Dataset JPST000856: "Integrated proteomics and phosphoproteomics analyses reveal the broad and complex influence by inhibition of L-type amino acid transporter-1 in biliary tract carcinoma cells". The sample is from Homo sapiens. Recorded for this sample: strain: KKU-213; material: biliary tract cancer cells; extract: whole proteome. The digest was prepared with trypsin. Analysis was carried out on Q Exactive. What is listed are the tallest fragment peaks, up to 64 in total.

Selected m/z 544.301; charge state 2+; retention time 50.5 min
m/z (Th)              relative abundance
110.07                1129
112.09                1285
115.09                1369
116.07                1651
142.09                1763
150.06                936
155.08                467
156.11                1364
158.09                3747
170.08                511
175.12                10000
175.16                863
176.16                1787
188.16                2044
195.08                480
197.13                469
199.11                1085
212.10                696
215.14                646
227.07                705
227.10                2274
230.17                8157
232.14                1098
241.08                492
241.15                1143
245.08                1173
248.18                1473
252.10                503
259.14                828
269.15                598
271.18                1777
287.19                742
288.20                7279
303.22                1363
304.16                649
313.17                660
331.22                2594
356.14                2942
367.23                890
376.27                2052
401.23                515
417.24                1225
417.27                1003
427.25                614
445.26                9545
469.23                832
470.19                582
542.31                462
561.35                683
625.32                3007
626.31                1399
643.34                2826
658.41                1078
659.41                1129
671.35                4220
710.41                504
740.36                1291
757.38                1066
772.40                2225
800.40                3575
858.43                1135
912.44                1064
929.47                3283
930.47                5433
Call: [TMT6plex]-TNPEELR [confident]
Modified residues: a TMT 6/10/11-plex tag on the N-terminus | Calculated monoisotopic mass: 1086.5872 Da | Intensity explained: 65% | Source protein: TELO2-interacting protein 1 homolog (TTI1, O43156) | Location: 548-554 | Measured neutral mass: 1086.587 Da | Order not shown by the fragments: none
Fragment ions: {"imm(R-NH3)": 112.09, "y1-NH3": 158.09, "y1": 175.12, "int(PE-CO)": 199.11, "int(NP)": 212.10, "int(PE)": 227.10, "cleaved tag": 230.17, "y2-NH3": 271.18, "y2": 288.20, "a1": 303.22, "y5-H2O 2+": 313.17, "b1": 331.22, "int(PEE)": 356.14, "y3": 417.24, "a2": 417.27, "b2-H2O": 427.25, "b2": 445.26, "int(PEEL)": 469.23, "int(NPEE)": 470.19, "b3": 542.31, "y5-H2O": 625.32, "y5-NH3": 626.31, "y5": 643.34, "b4": 671.35, "y6-NH3": 740.36, "y6": 757.38, "a5": 772.40, "b5": 800.40}